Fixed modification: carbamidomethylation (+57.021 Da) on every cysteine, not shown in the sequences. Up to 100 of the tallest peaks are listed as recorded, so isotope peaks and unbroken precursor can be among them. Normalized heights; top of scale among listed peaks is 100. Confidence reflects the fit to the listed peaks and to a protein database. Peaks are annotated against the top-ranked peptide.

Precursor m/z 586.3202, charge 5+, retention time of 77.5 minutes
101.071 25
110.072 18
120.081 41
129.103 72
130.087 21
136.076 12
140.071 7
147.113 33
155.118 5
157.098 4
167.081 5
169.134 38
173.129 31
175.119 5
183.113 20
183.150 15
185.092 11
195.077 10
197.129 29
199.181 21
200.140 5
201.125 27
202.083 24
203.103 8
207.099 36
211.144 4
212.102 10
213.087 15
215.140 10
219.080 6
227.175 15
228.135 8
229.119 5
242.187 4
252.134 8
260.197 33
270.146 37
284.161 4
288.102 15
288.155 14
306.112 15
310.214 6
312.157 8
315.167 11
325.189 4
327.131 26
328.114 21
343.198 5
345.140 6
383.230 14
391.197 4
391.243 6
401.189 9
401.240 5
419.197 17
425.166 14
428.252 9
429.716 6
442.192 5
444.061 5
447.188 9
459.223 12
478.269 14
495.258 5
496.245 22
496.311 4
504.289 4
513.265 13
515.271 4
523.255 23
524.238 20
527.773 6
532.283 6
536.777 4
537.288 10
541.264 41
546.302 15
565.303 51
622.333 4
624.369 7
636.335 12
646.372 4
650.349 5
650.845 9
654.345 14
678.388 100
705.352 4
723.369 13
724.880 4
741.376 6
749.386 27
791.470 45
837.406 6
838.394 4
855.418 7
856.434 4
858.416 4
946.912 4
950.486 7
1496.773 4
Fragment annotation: y1 147.113, y6 749.386, b2 157.098, b8 858.416, b8(2+) 429.716, b10(2+) 536.777, b13(2+) 650.349, y1-17 130.087, b6-17(2+) 288.155, b10-18(2+) 527.773, a2 129.103, immonium Q 101.071, immonium H 110.072, immonium F 120.081
Ranking:
1) GVNAHLEHLTLGGVQTVELPLPDDFKK, probability 90%
Modifications: none; Elemental formula: C132H211N35O40; Monoisotopic mass: 2926.5553 Da; Bonds covered: 6 of 26; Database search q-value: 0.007; Residues whose order the peaks leave open: G1-V2, N3-H8, L9-T10, L11-G13, V14-L21, P22-K26
Probable second peptide in the scan: QTDPVLSNLIISSMLK (3+, m/z 587.00): y2 260.197, b3 345.140, b4 442.192, y4 478.269, b5 541.264, y5 565.303, b6 654.345, y6 678.388, b7 741.376, y7 791.470, b8 855.418

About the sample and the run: Recorded for this sample: material: cell pellet. Digest: trypsin. Acquisition instrument: Q Exactive.